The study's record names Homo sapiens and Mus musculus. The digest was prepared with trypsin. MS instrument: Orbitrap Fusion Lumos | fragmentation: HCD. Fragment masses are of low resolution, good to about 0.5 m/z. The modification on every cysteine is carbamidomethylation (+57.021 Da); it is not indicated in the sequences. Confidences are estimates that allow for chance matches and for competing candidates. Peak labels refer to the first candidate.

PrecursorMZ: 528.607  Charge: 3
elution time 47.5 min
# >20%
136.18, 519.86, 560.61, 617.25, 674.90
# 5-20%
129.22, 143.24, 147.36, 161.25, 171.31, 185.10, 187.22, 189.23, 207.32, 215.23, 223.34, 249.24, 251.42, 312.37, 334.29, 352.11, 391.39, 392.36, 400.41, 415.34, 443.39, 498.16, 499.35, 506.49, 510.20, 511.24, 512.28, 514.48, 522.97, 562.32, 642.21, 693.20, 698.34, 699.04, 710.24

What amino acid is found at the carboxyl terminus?
Arginine, written R.

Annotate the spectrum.
136.18 Imm-Y, 189.23 b2, 352.11 b3, 522.97 parent-18^3, 560.61 y9^2, 617.25 y10^2, 693.20 y5, 698.34 y11^2

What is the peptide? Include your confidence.
* TSYLPSEIMLHHR [0.99]

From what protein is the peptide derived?
Inward rectifier potassium channel 13 (Kcnj13, P86046, Mus musculus), residues 286 to 298.

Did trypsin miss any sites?
No site was missed.

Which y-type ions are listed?
y5, y9, y10 and y11.